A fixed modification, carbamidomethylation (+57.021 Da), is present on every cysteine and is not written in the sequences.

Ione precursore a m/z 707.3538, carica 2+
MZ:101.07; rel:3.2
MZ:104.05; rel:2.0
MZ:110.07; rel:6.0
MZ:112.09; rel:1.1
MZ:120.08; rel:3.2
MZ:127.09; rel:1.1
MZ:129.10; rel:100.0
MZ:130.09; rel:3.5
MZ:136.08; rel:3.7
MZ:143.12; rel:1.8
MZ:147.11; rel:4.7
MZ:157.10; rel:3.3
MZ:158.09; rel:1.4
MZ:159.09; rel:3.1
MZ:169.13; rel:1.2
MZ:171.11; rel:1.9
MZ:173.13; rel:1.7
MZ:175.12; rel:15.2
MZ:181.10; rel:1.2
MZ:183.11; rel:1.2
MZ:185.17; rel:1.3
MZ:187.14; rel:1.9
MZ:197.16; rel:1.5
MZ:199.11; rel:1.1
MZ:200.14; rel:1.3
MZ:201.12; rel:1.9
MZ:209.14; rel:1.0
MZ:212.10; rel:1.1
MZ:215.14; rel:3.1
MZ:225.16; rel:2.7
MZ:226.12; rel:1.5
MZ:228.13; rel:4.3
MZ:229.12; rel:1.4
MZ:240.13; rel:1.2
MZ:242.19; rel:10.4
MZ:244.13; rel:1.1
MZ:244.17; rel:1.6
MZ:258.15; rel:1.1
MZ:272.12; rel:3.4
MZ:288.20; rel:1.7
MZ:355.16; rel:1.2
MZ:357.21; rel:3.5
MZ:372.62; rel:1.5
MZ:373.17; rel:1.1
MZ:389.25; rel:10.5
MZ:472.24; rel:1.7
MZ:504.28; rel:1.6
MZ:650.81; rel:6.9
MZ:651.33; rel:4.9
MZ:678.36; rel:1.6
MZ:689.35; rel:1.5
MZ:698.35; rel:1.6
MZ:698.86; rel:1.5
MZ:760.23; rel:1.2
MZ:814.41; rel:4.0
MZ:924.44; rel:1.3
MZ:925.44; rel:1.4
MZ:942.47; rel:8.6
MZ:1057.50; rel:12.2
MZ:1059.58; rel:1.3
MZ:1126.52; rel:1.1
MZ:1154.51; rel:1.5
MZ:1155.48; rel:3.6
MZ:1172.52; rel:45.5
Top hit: LKN[+0.9840]DQYFDTLR
Certainty: near certain
Modified residues: deamidation on N3
Elemental formula: C63H96N16O21
Monoisotopic mass: 1412.6936 Da
Mass error: -0.4 ppm
Intensity explained: 47%
Cleavages seen: 9 of 10
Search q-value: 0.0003
From protein: Glycine dehydrogenase (decarboxylating) (gcvP, Q1D7X2)
Protein positions: 382-392
Measured neutral mass: 1412.693 Da
Order not shown by the fragments: Y6-F7
Identified fragments:
101.07 Imm-Q
112.09 Imm-R-NH3
120.08 Imm-F
136.08 Imm-Y
158.09 y1-NH3
175.12 y1
187.14 internal-TL-CO
215.14 internal-TL
225.16 b2-NH3
242.19 b2
244.13 internal-KN[+0.9840]
288.20 y2
357.21 b3
373.17 b6-H2O++
389.25 y3
472.24 b4
504.28 y4
650.81 y10++
698.35 prec-H2O++
814.41 y6
925.44 y7-NH3
942.47 y7
1057.50 y8
1126.52 b9
1154.51 y9-H2O
1155.48 y9-NH3
1172.52 y9

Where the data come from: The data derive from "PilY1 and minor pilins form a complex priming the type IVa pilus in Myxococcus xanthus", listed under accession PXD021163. Species sampled: Myxococcus xanthus DK 1622. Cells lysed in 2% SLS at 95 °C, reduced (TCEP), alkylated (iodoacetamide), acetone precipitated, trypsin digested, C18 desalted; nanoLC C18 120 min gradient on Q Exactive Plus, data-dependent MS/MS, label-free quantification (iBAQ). Recorded for this sample: strain: DK1622 derivative. Protease for the digest: trypsin.